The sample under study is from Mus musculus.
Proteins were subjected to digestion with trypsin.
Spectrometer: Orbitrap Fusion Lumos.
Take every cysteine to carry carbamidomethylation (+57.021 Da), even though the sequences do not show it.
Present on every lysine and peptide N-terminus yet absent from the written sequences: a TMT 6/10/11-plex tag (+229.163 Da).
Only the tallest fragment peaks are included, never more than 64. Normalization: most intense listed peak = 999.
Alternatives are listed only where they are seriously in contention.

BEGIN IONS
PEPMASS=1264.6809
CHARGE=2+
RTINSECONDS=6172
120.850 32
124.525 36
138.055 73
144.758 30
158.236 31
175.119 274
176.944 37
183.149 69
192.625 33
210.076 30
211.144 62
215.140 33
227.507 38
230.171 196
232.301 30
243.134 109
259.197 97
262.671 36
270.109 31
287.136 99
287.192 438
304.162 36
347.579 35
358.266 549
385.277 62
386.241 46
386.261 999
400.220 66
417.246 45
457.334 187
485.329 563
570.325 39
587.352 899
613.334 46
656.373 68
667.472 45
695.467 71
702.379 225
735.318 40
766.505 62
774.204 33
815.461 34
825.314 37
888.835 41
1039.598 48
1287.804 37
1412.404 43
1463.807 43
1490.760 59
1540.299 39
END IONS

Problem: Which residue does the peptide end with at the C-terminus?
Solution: R (arginine).

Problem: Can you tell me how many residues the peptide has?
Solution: 23 residues in total.

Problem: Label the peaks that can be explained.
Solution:
175.12: y1
304.16: y2
417.25: y3
587.35: y5
702.38: y6
815.46: y7
287.19: b1
386.26: b2
485.33: b3
695.47: b5
766.51: b6
1039.60: b9
287.14: y2-NH3
400.22: y3-NH3
570.33: y5-NH3
259.20: a1
358.27: a2
457.33: a3
667.47: a5
183.15: PL-CO internal
211.14: PL internal
215.14: LE-CO internal
243.13: LE internal
230.17: cleaved tag

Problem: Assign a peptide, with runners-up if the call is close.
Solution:
* GVVPLAGTDGETTTQGLDGLLER [secure]

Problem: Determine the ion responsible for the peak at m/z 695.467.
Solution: m/z 695.467 represents b5, namely the first 5 residues (GVVPL), charge 1+.

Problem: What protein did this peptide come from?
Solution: Fructose-bisphosphate aldolase C (Aldoc, P05063), residues 112 to 134.

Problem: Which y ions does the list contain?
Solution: y1, y2, y3, y5, y6 and y7.

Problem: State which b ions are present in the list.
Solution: b1, b2, b3, b5, b6 and b9.